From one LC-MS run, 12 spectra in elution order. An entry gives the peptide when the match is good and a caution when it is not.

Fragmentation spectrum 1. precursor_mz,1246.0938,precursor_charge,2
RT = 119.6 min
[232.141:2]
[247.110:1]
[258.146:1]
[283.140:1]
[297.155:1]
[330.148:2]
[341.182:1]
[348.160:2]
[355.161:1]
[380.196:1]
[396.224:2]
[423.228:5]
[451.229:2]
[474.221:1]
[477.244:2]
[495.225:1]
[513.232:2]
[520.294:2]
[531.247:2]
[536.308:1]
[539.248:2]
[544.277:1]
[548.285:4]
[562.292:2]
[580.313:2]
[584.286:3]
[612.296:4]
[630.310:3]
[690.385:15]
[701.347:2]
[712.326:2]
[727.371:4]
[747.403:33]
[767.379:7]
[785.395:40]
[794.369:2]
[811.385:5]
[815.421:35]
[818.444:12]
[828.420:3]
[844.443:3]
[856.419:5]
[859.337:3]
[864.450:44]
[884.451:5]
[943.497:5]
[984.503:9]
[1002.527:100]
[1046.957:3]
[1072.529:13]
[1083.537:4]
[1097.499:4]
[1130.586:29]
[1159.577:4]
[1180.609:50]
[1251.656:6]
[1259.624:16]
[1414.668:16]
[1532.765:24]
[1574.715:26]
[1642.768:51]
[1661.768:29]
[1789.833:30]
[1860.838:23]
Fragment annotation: 258.146 = y2-H2O, 283.140 = AGPG internal, 355.161 = b4-H2O, 423.228 = y3, 474.221 = b5, 513.232 = b6-H2O, 531.247 = b6, 536.308 = y4, 544.277 = PGLFE internal, 612.296 = b7-H2O, 630.310 = b7, 690.385 = y6, 701.347 = b8, 747.403 = y7, 811.385 = b10-H2O, 818.444 = y8, 984.503 = y10-H2O, 1002.527 = y10, 1130.586 = y12, 1159.577 = y25²⁺, 1259.624 = y13, 1574.715 = y16, 1661.768 = y17, 1789.833 = y19, 1860.838 = y20
Top candidate: GDSLTGVAGASGEEEGAPSAGPGLFEK picked at isotope +1 - 99%
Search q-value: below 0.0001; Source protein: ARF1-directed GTPase-activating protein,putative (BN1205_066390, B9PME2); Stretches of unproven order: G1-D2, S3-T5, G9-A10, G12-E14, G16-A17, P18-S19, P22-G23, F25-K27

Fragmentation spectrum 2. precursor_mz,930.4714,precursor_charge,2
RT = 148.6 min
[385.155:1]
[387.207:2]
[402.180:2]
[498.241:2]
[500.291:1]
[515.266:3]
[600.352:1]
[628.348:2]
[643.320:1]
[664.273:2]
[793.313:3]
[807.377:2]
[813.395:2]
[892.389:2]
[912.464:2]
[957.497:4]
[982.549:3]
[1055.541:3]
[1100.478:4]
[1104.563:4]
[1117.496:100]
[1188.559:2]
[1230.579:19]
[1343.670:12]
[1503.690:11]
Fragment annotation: 387.207 = C[Carbamidomethyl]LL internal, 402.180 = IQC[Carbamidomethyl] internal, 498.241 = b4-NH3, 515.266 = b4, 600.352 = a5, 628.348 = b5, 664.273 = y5, 793.313 = y6, 807.377 = y13-H2O²⁺, 892.389 = y7, 1100.478 = y9-NH3, 1117.496 = y9, 1230.579 = y10, 1343.670 = y11, 1503.690 = y12
Top candidate: LIQC[Carbamidomethyl]LLPQVEEEC[Carbamidomethyl]AR picked at isotope +2 - 99%
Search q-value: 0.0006; Source protein: High-temperature-induced dauer-formation protein (BN1205_061890, B9Q786); Stretches of unproven order: L1-Q3, P7-Q8, E11-R15

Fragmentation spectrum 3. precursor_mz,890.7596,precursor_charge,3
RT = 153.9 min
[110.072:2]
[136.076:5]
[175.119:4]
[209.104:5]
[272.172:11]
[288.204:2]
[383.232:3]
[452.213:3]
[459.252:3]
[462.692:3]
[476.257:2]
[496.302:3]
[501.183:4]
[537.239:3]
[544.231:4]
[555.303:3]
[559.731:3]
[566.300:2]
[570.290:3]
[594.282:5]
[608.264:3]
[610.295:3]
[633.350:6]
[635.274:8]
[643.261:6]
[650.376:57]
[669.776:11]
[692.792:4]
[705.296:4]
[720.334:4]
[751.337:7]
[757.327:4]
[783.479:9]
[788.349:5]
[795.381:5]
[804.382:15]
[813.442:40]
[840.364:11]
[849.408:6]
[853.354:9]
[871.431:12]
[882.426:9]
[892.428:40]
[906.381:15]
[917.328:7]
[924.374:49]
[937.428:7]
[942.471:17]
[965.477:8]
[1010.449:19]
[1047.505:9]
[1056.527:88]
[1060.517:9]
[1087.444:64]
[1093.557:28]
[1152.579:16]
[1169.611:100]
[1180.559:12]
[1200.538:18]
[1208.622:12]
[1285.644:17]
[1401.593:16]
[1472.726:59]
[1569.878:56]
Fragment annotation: 110.072 = Imm-H, 136.076 = Imm-Y, 175.119 = y1, 209.104 = AH internal, 288.204 = y2, 462.692 = b9²⁺, 496.302 = y4, 537.239 = b5, 544.231 = b10²⁺, 633.350 = y6-NH3, 635.274 = b12-H2O²⁺, 650.376 = y6, 692.792 = b13-H2O²⁺, 751.337 = b14²⁺, 813.442 = y7, 853.354 = b8, 906.381 = b9-H2O, 924.374 = b9, 942.471 = y8, 1056.527 = y9, 1087.444 = b10, 1152.579 = y10-NH3, 1169.611 = y10, 1200.538 = b11
Top candidate: AVHNDDNSAYLSN[Deamidated]VLNEYPGAHIR - 55%; alternatively AVHNDDNSAYLSNVLNEYPGAHIR picked at isotope +1 - 35%
Source protein: Aspartic protease 3 (ASP3, Q6J6C2)

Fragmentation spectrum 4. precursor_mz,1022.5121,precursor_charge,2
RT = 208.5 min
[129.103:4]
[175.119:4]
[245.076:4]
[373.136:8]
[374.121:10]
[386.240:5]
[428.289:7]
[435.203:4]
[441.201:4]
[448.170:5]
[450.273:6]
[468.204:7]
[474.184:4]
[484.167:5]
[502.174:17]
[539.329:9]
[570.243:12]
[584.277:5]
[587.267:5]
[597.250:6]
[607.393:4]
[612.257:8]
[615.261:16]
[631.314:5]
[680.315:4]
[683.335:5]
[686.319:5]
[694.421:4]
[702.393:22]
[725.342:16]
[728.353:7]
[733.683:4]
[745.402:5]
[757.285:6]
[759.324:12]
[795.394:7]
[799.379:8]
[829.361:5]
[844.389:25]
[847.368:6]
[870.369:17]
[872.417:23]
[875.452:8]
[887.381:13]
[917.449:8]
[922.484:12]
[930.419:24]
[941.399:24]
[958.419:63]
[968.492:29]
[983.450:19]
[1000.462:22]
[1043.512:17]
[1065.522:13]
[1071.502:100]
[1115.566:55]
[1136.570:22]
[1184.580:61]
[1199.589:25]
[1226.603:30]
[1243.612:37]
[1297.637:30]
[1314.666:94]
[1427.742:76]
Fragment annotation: 129.103 = y1-H2O, 373.136 = b4, 374.121 = DEE internal, 474.184 = a5, 484.167 = b5-H2O, 502.174 = b5, 587.267 = a6, 597.250 = b6-H2O, 607.393 = y5, 615.261 = b6, 694.421 = y6, 728.353 = b7, 799.379 = b8, 968.492 = y8, 1115.566 = y9, 1226.603 = y10-NH3, 1243.612 = y10, 1297.637 = y11-NH3, 1314.666 = y11, 1427.742 = y12
Top candidate: GADEEILAQFC[Carbamidomethyl]NSHLLPK picked at isotope +2 - 99%
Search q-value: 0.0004; Source protein: HEAT repeat-containing protein (BN1205_037700, A0A0F7V611); Stretches of unproven order: G1-E4, C11-N12, H14-K18

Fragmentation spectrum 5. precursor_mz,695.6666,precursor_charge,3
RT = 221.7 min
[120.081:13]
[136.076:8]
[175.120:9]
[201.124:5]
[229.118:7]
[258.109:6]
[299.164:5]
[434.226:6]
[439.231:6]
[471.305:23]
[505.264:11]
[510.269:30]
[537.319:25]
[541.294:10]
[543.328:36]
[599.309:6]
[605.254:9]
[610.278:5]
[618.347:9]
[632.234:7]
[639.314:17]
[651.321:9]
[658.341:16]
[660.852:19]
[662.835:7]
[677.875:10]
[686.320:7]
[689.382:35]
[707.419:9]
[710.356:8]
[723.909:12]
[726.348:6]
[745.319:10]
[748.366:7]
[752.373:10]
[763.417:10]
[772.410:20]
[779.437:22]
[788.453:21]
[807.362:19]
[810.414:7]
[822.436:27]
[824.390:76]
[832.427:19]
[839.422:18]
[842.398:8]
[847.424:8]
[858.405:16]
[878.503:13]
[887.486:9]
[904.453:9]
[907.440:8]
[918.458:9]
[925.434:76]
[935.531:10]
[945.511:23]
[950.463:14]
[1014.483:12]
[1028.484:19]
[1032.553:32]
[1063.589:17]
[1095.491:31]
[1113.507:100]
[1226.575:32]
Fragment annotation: 136.076 = Imm-Y, 175.120 = y1, 201.124 = DL-CO internal, 229.118 = DL internal, 258.109 = b3, 439.231 = y3, 510.269 = y4, 632.234 = b6, 639.314 = y5, 745.319 = b7, 807.362 = y7-NH3, 824.390 = y7, 839.422 = y15-H2O²⁺, 858.405 = b8, 907.440 = y8-H2O, 925.434 = y8, 1095.491 = y10-H2O, 1113.507 = y10, 1226.575 = y11
Top candidate: AEGMQDLIIGMTQGEAYTR picked at isotope +1 - 99%
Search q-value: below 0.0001; Stretches of unproven order: A1-G3, M4-D6, G10-M11, Q13-G14, Y17-T18

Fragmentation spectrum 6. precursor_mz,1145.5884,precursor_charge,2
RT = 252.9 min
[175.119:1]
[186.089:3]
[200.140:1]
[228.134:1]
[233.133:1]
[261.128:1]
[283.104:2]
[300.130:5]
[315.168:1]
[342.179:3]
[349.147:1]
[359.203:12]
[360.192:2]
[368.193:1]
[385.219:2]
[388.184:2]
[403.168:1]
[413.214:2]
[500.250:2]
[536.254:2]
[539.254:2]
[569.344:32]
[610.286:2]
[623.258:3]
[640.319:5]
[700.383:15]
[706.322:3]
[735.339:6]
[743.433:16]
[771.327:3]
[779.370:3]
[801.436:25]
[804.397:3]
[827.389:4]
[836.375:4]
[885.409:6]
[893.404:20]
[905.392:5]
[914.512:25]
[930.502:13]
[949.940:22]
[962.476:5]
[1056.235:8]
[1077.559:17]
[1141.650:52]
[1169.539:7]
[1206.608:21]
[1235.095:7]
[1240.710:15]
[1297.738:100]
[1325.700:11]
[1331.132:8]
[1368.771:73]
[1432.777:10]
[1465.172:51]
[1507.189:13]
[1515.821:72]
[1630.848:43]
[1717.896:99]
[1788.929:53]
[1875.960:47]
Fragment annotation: 175.119 = y1, 186.089 = b2, 200.140 = NL-CO internal, 228.134 = NL internal, 283.104 = b3-NH3, 300.130 = b3, 315.168 = NLS internal, 342.179 = y3-NH3, 359.203 = y3, 385.219 = a4, 413.214 = b4, 500.250 = b5, 569.344 = y5, 700.383 = y6, 801.436 = y7, 914.512 = y8, 1141.650 = y10, 1240.710 = y11, 1297.738 = y12, 1368.771 = y13, 1515.821 = y14, 1630.848 = y15, 1717.896 = y16, 1788.929 = y17, 1875.960 = y18
Top candidate: GQNLSASDFAGVNILTMPIPSR picked at isotope +2 - 99%
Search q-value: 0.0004; Source protein: Cytoadherence-linked asexual protein (BN1205_013470, B6KQU6); Stretches of unproven order: G1-Q2, N13-I14, P18-I19, P20-S21

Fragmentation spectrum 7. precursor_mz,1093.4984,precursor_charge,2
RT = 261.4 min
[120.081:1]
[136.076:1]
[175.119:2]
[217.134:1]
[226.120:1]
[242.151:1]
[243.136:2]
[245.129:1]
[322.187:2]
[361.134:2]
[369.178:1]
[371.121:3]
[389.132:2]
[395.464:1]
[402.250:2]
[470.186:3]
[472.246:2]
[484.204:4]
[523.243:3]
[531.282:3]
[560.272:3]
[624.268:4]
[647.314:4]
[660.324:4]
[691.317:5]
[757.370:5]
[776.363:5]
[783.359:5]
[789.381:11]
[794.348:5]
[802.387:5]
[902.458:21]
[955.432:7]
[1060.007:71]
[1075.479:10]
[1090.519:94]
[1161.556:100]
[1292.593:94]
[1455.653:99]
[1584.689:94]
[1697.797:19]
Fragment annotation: 136.076 = Imm-Y, 175.119 = y1, 243.136 = LE internal, 389.132 = DDGT internal, 402.250 = y4, 470.186 = b5-H2O, 531.282 = y5, 660.324 = y6, 789.381 = y7, 902.458 = y8, 1090.519 = y10, 1161.556 = y11, 1292.593 = y12, 1455.653 = y13, 1584.689 = y14, 1697.797 = y15
Top candidate: VDDGTLEYMAGMLEEEGVAR picked at isotope +1 - 99%
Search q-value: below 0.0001; Source protein: ATP-binding cassette sub-family F member 1 (BN1205_010090, A0A0F7URF8); Stretches of unproven order: V1-T5, G11-M12, G17-A19

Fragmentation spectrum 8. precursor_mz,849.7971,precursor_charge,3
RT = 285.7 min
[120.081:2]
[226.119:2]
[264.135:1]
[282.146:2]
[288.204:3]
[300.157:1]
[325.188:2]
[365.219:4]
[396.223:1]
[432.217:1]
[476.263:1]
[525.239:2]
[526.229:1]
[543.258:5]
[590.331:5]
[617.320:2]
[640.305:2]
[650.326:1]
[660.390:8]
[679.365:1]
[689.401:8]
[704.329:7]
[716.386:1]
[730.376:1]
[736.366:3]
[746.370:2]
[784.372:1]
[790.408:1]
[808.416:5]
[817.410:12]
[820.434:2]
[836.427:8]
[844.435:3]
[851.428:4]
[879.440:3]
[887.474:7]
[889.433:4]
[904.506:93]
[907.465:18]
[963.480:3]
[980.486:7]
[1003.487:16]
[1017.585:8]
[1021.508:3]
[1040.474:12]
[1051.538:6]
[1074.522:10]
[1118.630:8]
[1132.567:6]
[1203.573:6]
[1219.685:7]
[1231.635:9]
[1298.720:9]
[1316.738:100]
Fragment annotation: 120.081 = Imm-F, 226.119 = QP internal, 282.146 = PTT-H2O internal, 300.157 = PTT internal, 325.188 = PQV internal, 365.219 = PPVA internal, 396.223 = VAPQ internal, 525.239 = b6-H2O, 526.229 = b6-NH3, 543.258 = b6, 590.331 = PPVAPQ internal, 640.305 = b7, 660.390 = y6, 836.427 = b9, 887.474 = y8-NH3, 904.506 = y8, 907.465 = b10, 1017.585 = y9, 1118.630 = y10, 1132.567 = b12, 1219.685 = y11, 1231.635 = b13, 1298.720 = y12-H2O, 1316.738 = y12
Top candidate: SAAGQQPPVAPQVPTTLPFPLFGAR - 90%
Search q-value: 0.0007; Source protein: RING-type E3 ubiquitin transferase (BN1205_073250, B9QAY8); Stretches of unproven order: S1-Q6, P8-V9, P11-Q12, P18-F19, P20-R25

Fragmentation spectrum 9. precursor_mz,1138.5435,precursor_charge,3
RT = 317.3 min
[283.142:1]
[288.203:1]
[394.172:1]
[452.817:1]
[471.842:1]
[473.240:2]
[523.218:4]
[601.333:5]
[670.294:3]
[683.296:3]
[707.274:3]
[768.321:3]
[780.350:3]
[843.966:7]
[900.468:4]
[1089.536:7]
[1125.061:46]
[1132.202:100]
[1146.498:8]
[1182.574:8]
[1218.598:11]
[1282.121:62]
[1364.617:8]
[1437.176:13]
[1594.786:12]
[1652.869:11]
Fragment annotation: 283.142 = b3, 288.203 = y2, 394.172 = b4-NH3, 523.218 = b5-NH3, 601.333 = y5, 670.294 = b6-NH3, 900.468 = y8, 1089.536 = y19²⁺, 1125.061 = y20²⁺, 1132.202 = precursor-H2O³⁺, 1146.498 = b11-H2O, 1182.574 = y21²⁺, 1282.121 = y24²⁺, 1437.176 = y26²⁺
Top candidate: QPGQEFYGAADAGAQFLRDEFVDVAEPSELR picked at isotope +1 - 85%
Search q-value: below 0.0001; Source protein: Beta'-coat protein (BN1205_062230, V5B518); Stretches of unproven order: Q1-G3, Q4-E5, F6-Y7, G8-A10, G13-D23, V24-E26, P27-E29, L30-R31

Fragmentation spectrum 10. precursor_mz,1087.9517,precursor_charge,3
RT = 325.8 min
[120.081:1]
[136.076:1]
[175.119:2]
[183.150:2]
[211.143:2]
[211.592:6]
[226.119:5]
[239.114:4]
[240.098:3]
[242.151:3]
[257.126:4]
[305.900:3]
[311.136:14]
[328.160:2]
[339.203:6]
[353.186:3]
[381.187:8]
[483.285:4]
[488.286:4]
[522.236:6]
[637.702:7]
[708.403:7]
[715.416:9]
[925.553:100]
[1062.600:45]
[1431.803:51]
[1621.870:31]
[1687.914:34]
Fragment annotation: 175.119 = y1, 183.150 = PL-CO internal, 211.143 = PL internal, 226.119 = PQ internal, 239.114 = b2-H2O, 240.098 = b2-NH3, 242.151 = QL internal, 257.126 = b2, 311.136 = b3-NH3, 328.160 = b3, 339.203 = PQL internal, 381.187 = b4-H2O, 488.286 = y4, 708.403 = PQLLQQ internal, 715.416 = y6, 925.553 = y8, 1062.600 = y9, 1431.803 = y12, 1687.914 = y14
Top candidate: QQAAPQLLQQLQLLQQLQQHPLNIEAIR picked at isotope +1 - 85%
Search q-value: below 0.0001; Stretches of unproven order: A4-L14, L17-Q19, P21-L22, N23-I24, E25-I27

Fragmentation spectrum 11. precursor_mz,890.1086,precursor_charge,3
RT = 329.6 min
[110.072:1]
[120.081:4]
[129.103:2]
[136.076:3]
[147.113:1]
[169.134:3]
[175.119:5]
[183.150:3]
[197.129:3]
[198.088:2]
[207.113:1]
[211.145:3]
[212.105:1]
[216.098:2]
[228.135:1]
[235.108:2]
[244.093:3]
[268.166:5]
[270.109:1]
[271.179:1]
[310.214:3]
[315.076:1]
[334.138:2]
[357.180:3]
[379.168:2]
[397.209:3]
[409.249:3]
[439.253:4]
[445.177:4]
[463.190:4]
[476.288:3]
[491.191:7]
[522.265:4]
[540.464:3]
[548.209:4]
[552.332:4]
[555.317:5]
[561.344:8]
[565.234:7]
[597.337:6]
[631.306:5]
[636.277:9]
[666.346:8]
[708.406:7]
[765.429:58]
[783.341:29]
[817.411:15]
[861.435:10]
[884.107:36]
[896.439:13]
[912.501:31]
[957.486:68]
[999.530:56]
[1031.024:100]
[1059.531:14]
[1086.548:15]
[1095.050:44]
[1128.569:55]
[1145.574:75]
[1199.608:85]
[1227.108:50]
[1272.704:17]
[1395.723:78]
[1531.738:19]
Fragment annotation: 120.081 = Imm-F, 136.076 = Imm-Y, 175.119 = y1, 198.088 = b2-H2O, 207.113 = SF-CO internal, 216.098 = b2, 228.135 = GGL internal, 235.108 = SF internal, 379.168 = b3, 463.190 = b4-NH3, 491.191 = y3-NH3, 548.209 = y4-NH3, 565.234 = y4, 636.277 = y5, 783.341 = y6, 884.107 = precursor-H2O³⁺, 896.439 = y7, 957.486 = y17²⁺, 1031.024 = y18²⁺, 1086.548 = y19-NH3²⁺, 1095.050 = y19²⁺, 1145.574 = y20²⁺, 1227.108 = y21²⁺
Top candidate: QSYTQFGGLRPFGVSFLFAGW[Dioxidation]DR - 40%

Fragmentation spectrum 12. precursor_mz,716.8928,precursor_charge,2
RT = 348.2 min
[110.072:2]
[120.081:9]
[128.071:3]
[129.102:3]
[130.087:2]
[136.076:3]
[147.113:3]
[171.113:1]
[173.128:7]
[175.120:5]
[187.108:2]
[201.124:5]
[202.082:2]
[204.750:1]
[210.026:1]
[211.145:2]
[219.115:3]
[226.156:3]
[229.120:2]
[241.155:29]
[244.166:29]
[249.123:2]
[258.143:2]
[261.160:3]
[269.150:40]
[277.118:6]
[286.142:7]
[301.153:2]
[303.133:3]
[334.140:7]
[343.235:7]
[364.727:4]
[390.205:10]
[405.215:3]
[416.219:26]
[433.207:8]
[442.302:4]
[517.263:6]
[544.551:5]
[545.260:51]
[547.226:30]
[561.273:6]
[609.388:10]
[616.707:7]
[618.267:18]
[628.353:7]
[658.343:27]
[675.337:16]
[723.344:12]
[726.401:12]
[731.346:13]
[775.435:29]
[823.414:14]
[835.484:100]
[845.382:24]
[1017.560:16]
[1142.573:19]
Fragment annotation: 120.081 = Imm-F, 129.102 = y1-H2O, 130.087 = y1-NH3, 147.113 = y1, 226.156 = y2-H2O, 241.155 = a2, 244.166 = y2, 249.123 = EF-CO internal, 261.160 = LF internal, 269.150 = b2, 277.118 = EF internal, 286.142 = ADV internal, 334.140 = FAD internal, 343.235 = y3, 390.205 = FEL internal, 416.219 = b3, 433.207 = FADV internal, 442.302 = y4, 517.263 = a4, 545.260 = b4, 658.343 = b5, 775.435 = y7, 1017.560 = y9
Top candidate: [Delta:H(2)C(2)]-IEFELFADVVPK - 90%
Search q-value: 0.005; Source protein: peptidylprolyl isomerase (BN1205_043590, B9Q019); Stretches of unproven order: I1-E2, F6-D8

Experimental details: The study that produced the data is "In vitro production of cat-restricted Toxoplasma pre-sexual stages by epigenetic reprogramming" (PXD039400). Species in the dataset: Homo sapiens and Toxoplasma gondii RH. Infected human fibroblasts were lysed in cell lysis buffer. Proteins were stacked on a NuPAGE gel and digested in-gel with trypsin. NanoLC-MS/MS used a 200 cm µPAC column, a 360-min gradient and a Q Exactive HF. Conditions of this sample: strain: RH AP2XII-1 mAID / AP2XI-2 mAID; material: infected human foreskin fibroblast cells; genotype: AP2XII-1 and AP2XI-2 conditional double knockdown (auxin-inducible degron); treatment: indole-3-acetic acid (AP2 depletion); time: 48 h; medium: DMEM with 10% fetal bovine serum. The protein sample was treated with trypsin for digestion. Data were collected on Q Exactive HF.